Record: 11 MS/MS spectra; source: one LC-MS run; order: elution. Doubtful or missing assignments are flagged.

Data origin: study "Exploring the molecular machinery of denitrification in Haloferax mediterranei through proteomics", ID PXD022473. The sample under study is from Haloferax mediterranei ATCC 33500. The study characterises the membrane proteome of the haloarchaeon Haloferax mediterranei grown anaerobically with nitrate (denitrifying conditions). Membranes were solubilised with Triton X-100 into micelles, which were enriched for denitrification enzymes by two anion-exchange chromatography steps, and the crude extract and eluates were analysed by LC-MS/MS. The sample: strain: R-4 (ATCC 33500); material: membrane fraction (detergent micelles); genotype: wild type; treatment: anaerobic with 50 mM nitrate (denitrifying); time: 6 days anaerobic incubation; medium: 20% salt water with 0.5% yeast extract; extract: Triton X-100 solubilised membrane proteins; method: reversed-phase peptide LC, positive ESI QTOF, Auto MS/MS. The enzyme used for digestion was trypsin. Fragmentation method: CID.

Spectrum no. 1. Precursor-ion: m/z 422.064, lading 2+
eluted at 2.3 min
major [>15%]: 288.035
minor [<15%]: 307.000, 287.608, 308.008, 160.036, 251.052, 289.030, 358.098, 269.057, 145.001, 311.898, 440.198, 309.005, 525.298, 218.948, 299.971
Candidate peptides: unknown
Observed mass: 842.113 Da

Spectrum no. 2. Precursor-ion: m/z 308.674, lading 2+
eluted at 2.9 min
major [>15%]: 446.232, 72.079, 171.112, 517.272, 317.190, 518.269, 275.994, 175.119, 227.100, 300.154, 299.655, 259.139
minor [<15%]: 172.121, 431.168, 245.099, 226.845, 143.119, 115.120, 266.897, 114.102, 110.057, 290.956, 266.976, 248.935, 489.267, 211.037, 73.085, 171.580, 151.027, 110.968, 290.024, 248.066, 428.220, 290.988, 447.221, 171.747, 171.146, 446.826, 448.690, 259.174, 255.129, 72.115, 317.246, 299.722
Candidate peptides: no confident match
Observed mass: 615.333 Da

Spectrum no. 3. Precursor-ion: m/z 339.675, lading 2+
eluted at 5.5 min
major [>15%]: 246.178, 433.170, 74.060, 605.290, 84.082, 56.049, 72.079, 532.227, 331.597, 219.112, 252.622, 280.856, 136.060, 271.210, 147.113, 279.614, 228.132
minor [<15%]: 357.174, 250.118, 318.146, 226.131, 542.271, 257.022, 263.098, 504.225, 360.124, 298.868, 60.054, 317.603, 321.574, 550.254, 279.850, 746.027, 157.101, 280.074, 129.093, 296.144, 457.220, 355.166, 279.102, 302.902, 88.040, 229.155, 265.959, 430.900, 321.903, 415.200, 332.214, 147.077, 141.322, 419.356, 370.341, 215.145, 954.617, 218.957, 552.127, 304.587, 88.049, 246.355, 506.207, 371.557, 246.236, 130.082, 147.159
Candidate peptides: none found
Observed mass: 677.335 Da

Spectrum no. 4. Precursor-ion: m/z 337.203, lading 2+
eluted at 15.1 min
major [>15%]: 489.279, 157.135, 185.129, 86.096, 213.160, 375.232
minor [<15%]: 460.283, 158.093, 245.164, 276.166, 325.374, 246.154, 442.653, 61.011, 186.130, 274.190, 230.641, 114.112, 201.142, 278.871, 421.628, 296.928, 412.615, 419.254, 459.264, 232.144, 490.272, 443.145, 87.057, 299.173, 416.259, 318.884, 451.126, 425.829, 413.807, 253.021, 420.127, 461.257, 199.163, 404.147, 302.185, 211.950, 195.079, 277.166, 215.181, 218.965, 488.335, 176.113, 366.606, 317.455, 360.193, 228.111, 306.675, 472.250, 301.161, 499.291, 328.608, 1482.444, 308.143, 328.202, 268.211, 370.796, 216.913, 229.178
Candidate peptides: unidentified
Observed mass: 672.391 Da

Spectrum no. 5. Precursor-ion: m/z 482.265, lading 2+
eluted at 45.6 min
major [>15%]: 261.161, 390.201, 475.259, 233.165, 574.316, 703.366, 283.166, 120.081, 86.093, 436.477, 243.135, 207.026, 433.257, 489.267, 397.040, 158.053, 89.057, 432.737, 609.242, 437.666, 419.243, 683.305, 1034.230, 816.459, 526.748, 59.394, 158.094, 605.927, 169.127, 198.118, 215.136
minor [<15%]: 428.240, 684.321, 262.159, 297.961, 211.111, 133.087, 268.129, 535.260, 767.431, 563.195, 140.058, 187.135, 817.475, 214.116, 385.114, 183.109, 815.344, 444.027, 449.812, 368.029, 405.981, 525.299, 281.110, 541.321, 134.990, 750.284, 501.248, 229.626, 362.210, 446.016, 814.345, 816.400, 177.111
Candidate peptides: {"FLEVGGSVR": "long shot, 35%"}
Observed mass: 962.515 Da
Interpreted peaks: 475.259: y5 | 703.366: y7 | 816.459: y8 | 261.161: b2 | 390.201: b3 | 489.267: b4 | 158.094: y1-NH3 | 233.165: a2 | 362.210: a3 | 214.116: int. VGG | 120.081: imm. F

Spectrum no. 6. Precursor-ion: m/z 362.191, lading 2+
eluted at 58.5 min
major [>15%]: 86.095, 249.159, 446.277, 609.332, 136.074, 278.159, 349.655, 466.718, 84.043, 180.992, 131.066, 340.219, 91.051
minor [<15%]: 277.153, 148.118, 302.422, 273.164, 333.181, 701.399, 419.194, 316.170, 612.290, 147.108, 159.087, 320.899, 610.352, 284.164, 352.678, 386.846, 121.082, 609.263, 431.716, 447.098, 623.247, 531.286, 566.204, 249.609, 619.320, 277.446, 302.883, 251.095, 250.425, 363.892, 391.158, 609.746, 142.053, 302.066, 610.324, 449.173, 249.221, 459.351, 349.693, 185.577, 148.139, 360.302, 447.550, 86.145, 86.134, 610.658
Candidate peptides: unassigned
Observed mass: 722.367 Da

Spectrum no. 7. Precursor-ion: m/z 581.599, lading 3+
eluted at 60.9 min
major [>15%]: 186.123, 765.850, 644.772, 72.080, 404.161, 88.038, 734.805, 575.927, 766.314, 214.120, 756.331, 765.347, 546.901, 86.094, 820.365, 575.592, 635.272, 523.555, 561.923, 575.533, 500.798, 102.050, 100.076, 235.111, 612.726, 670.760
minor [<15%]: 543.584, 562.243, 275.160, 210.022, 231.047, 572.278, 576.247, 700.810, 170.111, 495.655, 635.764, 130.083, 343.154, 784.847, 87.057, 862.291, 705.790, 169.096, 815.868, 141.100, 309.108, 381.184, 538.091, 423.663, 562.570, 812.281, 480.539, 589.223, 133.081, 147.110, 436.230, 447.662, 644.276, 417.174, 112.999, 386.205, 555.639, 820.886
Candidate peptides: unassigned
Observed mass: 1741.775 Da

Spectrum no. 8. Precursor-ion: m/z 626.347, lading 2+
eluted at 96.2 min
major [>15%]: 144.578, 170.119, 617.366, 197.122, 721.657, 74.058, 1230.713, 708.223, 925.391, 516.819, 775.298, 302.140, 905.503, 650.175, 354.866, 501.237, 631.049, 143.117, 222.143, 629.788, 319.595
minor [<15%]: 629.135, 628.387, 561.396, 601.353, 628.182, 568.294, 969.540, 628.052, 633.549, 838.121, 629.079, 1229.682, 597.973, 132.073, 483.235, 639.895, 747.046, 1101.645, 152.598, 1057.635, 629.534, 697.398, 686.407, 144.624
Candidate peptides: not identified
Observed mass: 1250.679 Da

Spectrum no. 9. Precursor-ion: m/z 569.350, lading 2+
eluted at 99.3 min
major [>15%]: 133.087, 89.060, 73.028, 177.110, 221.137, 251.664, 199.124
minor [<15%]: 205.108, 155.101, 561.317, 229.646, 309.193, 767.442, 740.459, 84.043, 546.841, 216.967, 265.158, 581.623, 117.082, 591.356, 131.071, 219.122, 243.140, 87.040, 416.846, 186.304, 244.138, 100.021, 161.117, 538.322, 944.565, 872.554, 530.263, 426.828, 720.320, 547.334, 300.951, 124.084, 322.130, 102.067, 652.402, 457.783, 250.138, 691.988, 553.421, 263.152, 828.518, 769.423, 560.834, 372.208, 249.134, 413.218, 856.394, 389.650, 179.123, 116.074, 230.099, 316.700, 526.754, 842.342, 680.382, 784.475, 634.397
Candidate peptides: none found
Observed mass: 1136.685 Da

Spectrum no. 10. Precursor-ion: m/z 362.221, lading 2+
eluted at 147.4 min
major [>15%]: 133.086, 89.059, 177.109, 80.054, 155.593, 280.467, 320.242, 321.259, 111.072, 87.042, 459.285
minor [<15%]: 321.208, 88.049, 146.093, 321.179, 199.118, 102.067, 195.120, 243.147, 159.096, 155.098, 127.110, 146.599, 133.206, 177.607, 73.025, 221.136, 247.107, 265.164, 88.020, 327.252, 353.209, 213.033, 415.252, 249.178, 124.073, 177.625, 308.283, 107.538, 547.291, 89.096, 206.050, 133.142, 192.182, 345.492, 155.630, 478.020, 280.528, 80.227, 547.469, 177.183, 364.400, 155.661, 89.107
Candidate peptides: unidentified
Observed mass: 722.427 Da

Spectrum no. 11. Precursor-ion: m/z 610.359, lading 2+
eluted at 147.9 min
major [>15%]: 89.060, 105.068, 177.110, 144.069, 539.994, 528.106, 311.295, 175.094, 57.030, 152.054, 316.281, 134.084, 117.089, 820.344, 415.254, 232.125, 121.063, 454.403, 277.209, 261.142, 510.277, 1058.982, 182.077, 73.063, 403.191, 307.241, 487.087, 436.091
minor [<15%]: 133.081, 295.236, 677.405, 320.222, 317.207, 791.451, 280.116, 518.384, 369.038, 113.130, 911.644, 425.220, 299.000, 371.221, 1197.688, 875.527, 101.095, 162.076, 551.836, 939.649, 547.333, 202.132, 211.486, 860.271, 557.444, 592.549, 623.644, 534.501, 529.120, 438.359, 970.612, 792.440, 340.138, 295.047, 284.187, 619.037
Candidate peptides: no confident match
Observed mass: 1218.703 Da